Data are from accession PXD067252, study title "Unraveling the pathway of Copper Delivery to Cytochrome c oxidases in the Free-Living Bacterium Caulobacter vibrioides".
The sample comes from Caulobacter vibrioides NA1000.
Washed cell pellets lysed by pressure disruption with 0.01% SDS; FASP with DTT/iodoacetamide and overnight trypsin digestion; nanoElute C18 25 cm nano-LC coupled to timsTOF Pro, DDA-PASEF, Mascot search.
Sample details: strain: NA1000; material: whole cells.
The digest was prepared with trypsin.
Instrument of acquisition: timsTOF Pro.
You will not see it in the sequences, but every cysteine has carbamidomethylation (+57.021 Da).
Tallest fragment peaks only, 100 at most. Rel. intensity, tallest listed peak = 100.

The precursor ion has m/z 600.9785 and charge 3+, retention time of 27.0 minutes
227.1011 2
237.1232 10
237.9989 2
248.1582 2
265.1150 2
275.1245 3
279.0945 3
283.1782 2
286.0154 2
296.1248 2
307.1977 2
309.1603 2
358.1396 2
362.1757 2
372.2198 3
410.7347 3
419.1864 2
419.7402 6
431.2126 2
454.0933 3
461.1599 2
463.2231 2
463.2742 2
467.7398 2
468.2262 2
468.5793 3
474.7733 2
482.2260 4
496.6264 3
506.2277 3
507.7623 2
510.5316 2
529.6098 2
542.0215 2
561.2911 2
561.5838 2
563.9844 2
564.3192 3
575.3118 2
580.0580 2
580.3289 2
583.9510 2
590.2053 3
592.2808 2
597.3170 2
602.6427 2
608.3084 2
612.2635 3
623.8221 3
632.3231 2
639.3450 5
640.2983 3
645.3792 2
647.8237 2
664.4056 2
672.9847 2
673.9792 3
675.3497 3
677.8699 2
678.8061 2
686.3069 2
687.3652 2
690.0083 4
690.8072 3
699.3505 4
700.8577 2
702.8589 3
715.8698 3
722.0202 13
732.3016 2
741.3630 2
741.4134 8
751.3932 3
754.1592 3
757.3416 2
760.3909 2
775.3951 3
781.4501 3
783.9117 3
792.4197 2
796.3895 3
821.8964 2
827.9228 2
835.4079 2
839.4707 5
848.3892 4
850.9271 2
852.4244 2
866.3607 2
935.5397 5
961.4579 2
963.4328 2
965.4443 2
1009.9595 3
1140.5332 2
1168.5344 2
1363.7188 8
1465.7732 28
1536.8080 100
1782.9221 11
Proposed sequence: TYATSGREPPPELLNR (90%)
Modifications: none
Mass error: -1.6 ppm
Explained intensity: 46%
Backbone bonds with an ion: 6 of 15
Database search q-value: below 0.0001
Protein's organism: Caulobacter vibrioides
Stretches of unproven order: T1-Y2, T4-S5, G6-E8, P11-R16
Marked peaks: y6 at 741.4134, y7(2+) at 419.7402, y8 at 935.5397, y11(2+) at 639.3450, y13 at 1465.7732, y14 at 1536.8080, b2 at 265.1150, b9 at 963.4328, b9(2+) at 482.2260, y7-H2O(2+) at 410.7347, y14-NH3(2+) at 760.3909, b4-H2O at 419.1864, b5-H2O at 506.2277, b8-H2O at 848.3892, b11-NH3 at 1140.5332, a2 at 237.1232, internal EP at 227.1011